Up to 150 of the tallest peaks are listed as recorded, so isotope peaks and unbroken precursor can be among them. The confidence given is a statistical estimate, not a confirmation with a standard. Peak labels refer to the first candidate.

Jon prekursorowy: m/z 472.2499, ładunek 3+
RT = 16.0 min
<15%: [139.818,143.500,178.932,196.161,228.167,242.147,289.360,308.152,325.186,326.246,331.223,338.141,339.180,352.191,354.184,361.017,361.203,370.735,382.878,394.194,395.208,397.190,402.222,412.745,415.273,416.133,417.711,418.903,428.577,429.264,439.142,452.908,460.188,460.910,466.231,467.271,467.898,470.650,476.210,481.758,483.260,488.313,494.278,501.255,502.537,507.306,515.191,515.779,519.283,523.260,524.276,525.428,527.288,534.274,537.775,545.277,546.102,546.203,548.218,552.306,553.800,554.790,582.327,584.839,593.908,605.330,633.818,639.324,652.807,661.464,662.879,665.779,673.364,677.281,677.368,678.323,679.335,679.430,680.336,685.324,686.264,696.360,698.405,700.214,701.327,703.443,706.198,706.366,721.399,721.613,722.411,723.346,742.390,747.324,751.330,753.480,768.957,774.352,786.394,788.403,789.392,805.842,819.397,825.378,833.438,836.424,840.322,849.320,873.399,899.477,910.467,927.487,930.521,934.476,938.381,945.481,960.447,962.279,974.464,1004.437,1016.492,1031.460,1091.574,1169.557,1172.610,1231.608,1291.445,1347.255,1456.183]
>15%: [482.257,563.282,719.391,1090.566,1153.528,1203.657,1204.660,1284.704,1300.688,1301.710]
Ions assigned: 331.223 (y(2)), 494.278 (y(3)), 719.391 (y(5)), 417.711 (y(6)++), 481.758 (y(7)++), 1090.566 (y(8)), 1203.657 (y(9)), 1300.688 (y(10)), 325.186 (b(3)), 696.360 (b(6)), 945.481 (y(7)-NH3), 308.152 (b(3)-NH3), 679.335 (b(6)-NH3), 545.277 (int(PQYR)), 1091.574 (y(8) isotope), 1204.660 (y(9) isotope)
Proposed sequence: NPLQKDPQYRR
Estimated probability: 0.90
Other contenders: none in contention
PTMs: none
Elemental formula: C61H99N21O18
Calculated monoisotopic mass: 1413.7477 Da
Precursor mass error: -14.0 ppm
Explained intensity: 41%
Precursor neutral mass: 1413.728 Da
Order taken from the database: P7-Q8

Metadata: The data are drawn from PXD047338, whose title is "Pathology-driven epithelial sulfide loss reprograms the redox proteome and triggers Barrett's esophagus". Organism: Homo sapiens. Experimental condition: material: esophageal biopsy. The peptides result from digestion with trypsin. Measured on timsTOF Pro 2.